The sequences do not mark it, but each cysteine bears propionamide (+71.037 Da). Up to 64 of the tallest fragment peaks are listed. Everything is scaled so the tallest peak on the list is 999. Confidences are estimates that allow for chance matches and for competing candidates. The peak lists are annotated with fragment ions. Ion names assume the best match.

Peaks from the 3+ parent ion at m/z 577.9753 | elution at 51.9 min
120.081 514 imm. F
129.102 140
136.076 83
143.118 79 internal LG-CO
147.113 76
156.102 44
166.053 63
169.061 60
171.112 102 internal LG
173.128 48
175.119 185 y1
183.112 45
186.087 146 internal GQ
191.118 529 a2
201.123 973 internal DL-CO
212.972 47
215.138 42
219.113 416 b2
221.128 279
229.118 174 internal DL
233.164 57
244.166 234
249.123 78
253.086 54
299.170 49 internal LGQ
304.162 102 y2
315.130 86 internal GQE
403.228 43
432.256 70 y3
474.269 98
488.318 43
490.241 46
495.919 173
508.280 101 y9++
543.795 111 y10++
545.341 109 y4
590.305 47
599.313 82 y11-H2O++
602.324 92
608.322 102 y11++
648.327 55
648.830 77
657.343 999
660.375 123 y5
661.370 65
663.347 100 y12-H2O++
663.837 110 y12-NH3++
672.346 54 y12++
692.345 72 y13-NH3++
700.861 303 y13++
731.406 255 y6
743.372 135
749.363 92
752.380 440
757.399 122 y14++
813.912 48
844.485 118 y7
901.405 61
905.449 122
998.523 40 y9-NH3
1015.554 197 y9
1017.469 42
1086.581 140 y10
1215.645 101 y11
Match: AFLGQEAGNLADLKER [0.90]
Modifications: none | Formula: C75H122N22O25 | Precursor error: +5.1 ppm | Intensity explained: 58% | Backbone bonds with an ion: 13 of 15 | Taxon: Bos taurus | Order taken from the database: A1-F2, G8-N9

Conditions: Sample organism: Bos taurus. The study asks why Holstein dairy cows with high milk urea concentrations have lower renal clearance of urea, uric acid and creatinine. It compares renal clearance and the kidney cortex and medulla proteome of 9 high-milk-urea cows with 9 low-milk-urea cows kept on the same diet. Experimental condition: strain: German Holstein; material: kidney cortex and medulla; medium: total mixed ration, 15% crude protein. The proteins had been digested by trypsin. Mass spectrometer used: Q Exactive HF.